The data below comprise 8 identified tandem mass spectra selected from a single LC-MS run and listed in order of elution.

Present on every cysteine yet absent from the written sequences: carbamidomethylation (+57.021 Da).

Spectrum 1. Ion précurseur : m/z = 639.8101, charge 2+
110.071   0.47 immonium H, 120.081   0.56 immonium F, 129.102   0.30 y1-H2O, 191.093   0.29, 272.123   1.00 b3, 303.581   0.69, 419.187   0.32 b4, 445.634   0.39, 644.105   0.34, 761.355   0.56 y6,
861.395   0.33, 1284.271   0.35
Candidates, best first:
- DGVFVFNSEHK | 0.90
Mass error: +1.2 ppm
Matched intensity: 57%
Species: Anncaliia algerae

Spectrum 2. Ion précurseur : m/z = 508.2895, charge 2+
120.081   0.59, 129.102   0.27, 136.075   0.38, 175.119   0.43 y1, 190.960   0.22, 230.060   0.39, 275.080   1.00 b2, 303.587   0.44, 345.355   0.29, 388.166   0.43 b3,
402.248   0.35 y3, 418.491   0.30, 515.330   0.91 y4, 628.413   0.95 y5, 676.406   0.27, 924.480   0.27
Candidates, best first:
- CNILLLNR | 0.99
Mass error: +0.0 ppm
Matched intensity: 54%
Species: Anncaliia algerae

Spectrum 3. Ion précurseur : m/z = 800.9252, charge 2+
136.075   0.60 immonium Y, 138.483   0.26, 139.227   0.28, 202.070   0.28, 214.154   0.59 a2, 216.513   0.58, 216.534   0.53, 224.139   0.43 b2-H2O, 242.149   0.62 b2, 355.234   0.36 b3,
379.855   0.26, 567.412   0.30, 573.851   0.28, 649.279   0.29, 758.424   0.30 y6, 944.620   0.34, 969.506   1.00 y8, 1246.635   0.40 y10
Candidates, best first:
- QLIYNPNNLENIR | 0.90
Mass error: -0.7 ppm
Matched intensity: 56%
Species: Anncaliia algerae

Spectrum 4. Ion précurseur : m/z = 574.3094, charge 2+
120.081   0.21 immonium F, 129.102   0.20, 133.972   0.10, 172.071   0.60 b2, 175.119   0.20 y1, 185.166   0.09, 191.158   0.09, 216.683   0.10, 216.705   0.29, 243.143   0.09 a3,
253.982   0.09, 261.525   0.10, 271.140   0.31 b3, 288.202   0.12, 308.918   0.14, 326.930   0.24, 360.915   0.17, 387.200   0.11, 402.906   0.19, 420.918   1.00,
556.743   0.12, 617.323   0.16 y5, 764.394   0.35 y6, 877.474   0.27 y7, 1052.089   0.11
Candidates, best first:
- GNVLFLEAER | 0.99
Mass error: +0.8 ppm
Matched intensity: 40%
Species: Anncaliia algerae

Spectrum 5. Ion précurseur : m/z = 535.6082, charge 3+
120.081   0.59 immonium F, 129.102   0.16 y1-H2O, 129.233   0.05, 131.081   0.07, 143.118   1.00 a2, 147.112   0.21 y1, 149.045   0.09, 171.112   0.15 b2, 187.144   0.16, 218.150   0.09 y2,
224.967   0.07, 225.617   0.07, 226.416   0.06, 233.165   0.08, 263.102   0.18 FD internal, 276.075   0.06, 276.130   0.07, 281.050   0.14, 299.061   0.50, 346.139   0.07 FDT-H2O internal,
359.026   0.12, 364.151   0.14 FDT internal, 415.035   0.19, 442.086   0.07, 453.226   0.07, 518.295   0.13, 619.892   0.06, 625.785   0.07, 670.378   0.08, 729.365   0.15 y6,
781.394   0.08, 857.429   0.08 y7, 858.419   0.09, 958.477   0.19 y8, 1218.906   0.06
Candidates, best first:
- GIFDTLTQCTHIAK | 0.90
Mass error: -0.0 ppm
Matched intensity: 55%
Species: Anncaliia algerae

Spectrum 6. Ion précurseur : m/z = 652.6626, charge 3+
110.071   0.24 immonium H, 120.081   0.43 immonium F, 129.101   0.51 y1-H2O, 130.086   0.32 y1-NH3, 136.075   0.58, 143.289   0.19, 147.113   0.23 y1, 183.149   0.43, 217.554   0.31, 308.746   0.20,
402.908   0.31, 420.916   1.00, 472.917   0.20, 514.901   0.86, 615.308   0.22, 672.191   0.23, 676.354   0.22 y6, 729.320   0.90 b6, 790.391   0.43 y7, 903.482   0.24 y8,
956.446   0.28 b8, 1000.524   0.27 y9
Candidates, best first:
- HDTFLDINPINSEAIEK | 0.90
Mass error: +1.2 ppm
Matched intensity: 47%
Species: Anncaliia algerae

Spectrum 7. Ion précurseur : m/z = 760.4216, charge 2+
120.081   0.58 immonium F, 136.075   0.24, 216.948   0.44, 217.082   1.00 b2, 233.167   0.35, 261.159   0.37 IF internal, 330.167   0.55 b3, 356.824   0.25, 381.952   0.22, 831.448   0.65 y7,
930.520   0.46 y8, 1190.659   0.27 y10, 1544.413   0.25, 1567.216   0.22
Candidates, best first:
- SEIFIVSINQLEK | 0.90
Mass error: -0.5 ppm
Matched intensity: 66%
Species: Anncaliia algerae

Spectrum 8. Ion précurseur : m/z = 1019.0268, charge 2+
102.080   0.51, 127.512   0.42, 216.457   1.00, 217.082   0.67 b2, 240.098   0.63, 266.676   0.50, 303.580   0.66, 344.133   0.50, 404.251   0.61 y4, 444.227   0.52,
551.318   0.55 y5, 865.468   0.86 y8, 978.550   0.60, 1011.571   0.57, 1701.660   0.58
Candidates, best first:
- SEEQSSLNLALSQVFSVAK | 0.90
Mass error: -1.7 ppm
Matched intensity: 29%
Species: Anncaliia algerae

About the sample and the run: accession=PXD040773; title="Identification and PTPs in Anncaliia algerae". The sample originates from Anncaliia algerae. The study sought new polar tube proteins of the microsporidian Anncaliia algerae. Polar tubes were purified from germinated spores, and their proteins were extracted in three ways (total extract, SDS extract, and sequential SDS then DTT extract) and identified by LC-MS/MS. Sample conditions: material: purified polar tubes from germinated spores; extract: sequential extract: 2.5% SDS, then 2.5% SDS with 100 mM DTT. Digestion: trypsin. For these measurements the instrument was Q Exactive HF and fragmentation was done by HCD.